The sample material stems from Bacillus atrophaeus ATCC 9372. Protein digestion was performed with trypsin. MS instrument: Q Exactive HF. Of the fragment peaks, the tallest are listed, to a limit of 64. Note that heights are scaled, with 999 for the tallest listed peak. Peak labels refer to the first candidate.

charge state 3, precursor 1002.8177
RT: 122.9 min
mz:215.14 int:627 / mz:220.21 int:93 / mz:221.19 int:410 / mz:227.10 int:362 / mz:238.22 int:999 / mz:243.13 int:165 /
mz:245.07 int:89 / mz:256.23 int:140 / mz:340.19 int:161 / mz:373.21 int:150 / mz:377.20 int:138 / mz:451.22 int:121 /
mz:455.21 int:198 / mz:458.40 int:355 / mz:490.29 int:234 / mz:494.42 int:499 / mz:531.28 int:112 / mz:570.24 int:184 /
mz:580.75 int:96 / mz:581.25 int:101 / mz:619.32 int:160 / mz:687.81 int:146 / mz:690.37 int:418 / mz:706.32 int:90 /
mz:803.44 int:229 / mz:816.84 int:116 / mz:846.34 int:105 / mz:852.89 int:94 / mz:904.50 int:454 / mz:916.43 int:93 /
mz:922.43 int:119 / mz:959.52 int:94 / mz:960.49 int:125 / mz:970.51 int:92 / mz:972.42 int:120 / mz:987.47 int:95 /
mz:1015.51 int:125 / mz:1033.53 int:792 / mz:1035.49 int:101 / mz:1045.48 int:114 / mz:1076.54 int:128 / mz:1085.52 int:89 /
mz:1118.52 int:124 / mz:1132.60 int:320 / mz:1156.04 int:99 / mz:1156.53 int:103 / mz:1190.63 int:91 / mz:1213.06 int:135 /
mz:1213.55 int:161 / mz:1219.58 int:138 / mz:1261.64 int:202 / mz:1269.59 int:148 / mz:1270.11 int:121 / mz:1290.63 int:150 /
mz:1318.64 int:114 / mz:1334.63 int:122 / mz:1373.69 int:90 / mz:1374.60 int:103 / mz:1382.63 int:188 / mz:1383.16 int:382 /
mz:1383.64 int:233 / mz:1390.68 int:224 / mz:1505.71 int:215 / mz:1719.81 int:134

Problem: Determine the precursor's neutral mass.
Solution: First m/z − 1.00728, then × 3: 3005.431 Da.

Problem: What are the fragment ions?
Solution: 377.20 is y3 | 490.29 is y4 | 619.32 is y5 | 690.37 is y6 | 803.44 is y7 | 904.50 is y8 | 1033.53 is y9 | 1132.60 is y10 | 1261.64 is y11 | 1390.68 is y12 | 1505.71 is y13 | 1719.81 is y15 | 1213.06 is y21^2 | 1269.59 is y22^2 | 1382.63 is y24^2 | 243.13 is b2 | 340.19 is b3 | 1015.51 is y9-H2O | 1373.69 is y12-NH3 | 451.22 is b4-H2O | 215.14 is a2 | 227.10 is internal PE | 245.07 is internal DE | 455.21 is internal PELD | 570.24 is internal PELDD

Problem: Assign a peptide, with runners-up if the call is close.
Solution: ELPELDDEFAKDVDEEVETLAELTEK
Probability: 90%

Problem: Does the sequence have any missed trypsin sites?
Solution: Missed after K11; count 1.

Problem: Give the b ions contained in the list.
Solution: b2 and b3.